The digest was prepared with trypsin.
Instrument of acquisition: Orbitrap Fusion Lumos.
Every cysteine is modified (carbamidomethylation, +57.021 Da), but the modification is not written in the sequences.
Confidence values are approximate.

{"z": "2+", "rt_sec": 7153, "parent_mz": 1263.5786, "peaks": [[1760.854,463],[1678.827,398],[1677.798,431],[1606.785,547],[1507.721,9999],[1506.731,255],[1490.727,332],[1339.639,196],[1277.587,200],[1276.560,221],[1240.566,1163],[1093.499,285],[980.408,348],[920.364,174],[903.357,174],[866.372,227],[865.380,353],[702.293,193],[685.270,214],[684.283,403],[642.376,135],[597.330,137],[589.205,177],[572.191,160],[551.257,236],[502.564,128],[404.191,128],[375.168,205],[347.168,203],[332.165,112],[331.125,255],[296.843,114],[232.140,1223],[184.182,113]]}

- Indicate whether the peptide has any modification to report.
  Yes, list oxidation on M7 and deamidation on N21.

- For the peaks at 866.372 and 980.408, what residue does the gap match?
  The observed gap, 114.036, agrees with the residue mass of asparagine (N), 114.043.

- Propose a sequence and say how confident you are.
  EESENIM[+15.9949]AVPAVFLNGEEFGN[+0.9840]GR (confidence 99%)

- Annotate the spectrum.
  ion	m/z
y2	232.140
internal SEN	331.125
internal IM[+15.9949]A	332.165
y3	347.168
internal NIM[+15.9949]	375.168
y4	404.191
y5	551.257
b5-NH3	572.191
b5	589.205
b6-H2O	684.283
b6-NH3	685.270
b6	702.293
y8	866.372
b8-NH3	903.357
b8	920.364
y9	980.408
y10	1093.499
y11	1240.566
y12	1339.639
y14	1507.721
y15	1606.785
y16	1677.798
y17-CH4SO	1760.854

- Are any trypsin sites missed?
  Missed cleavages: none.

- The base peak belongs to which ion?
  At m/z 1507.721: y14, corresponding to the last 14 residues (PAVFLNGEEFGNGR), charge 1+.

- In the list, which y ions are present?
  y2, y3, y4, y5, y8, y9, y10, y11, y12, y14, y15 and y16.